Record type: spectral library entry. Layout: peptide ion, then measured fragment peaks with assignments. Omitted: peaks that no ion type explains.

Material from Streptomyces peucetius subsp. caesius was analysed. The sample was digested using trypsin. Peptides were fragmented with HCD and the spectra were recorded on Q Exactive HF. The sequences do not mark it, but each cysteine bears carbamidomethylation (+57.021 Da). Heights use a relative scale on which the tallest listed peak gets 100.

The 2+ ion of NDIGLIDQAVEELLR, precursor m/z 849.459
143.1178 , 7 (int IG-CO)
158.0922 , 4 (y1-NH3)
171.1133 , 10 (int IG)
175.1193 , 22 (y1)
199.1803 , 8 (int LI-CO)
201.1228 , 7 (int DI-CO)
202.0822 , 19 (a2)
212.0661 , 4 (b2-H2O)
213.0500 , 4 (b2-NH3)
227.1746 , 3 (int LI)
229.1184 , 8 (int DI)
230.0774 , 84 (b2)
244.0930 , 3 (int DQ)
284.1966 , 12 (int IGL)
286.1395 , 12 (int DIG)
288.2025 , 7 (y2)
300.1549 , 2 (int AVE)
315.1327 , 4 (int DQA)
315.1663 , 7 (a3)
325.1502 , 8 (b3-H2O)
326.1342 , 8 (b3-NH3)
343.1615 , 45 (b3)
358.1644 , 3 (int VEE)
382.1708 , 5 (b4-H2O)
383.1546 , 17 (b4-NH3)
399.2233 , 7 (int DIGL)
400.1822 , 41 (b4)
401.2862 , 14 (y3)
485.2737 , 10 (a5)
496.2371 , 10 (b5-NH3)
513.2670 , 18 (b5)
530.3296 , 14 (y4)
609.3245 , 4 (b6-NH3)
626.3577 , 2 (b6)
659.3739 , 19 (y5)
758.4413 , 20 (y6)
829.4799 , 29 (y7)
939.5181 , 5 (y8-H2O)
940.5137 , 14 (y8-NH3)
957.5373 , 37 (y8)
1054.5601 , 3 (y9-H2O)
1055.5414 , 6 (y9-NH3)
1072.5647 , 100 (y9)
1185.6492 , 75 (y10)
1298.7385 , 14 (y11)
1338.7255 , 3 (y12-NH3)
1355.7545 , 74 (y12)
Probability correct: 0.99